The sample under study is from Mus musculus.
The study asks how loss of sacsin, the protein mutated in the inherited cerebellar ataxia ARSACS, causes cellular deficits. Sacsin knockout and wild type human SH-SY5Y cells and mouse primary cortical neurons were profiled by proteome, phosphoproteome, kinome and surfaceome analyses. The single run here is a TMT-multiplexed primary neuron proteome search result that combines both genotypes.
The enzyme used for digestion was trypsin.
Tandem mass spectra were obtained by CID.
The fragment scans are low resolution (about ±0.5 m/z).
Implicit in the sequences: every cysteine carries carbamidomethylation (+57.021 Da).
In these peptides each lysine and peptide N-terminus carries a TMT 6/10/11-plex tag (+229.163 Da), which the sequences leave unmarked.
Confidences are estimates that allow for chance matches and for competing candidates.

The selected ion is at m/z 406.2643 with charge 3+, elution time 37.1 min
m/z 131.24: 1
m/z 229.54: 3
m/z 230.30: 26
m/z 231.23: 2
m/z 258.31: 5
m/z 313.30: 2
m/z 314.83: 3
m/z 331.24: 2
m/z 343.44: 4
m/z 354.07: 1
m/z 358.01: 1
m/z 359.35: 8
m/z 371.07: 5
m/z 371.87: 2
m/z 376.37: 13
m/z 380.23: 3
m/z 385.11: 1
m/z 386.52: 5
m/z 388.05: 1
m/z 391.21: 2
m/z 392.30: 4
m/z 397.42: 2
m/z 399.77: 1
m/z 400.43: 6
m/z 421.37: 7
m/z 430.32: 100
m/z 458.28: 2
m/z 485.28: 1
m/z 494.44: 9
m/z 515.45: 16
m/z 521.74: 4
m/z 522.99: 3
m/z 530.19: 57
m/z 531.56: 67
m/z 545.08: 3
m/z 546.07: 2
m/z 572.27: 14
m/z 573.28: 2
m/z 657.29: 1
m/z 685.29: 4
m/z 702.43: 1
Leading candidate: EVGGLRK - near certain, 98%
PTMs: only the fixed ones
Theoretical neutral mass: 1215.7705 Da
Intensity explained: 14%
Species: Mus musculus
Matched peaks:
  376.37 y1
  380.23 y5²⁺
  400.43 precursor-H2O³⁺
  458.28 b2
  515.45 b3 or y2-NH3
  572.27 b4
  573.28 b4 isotope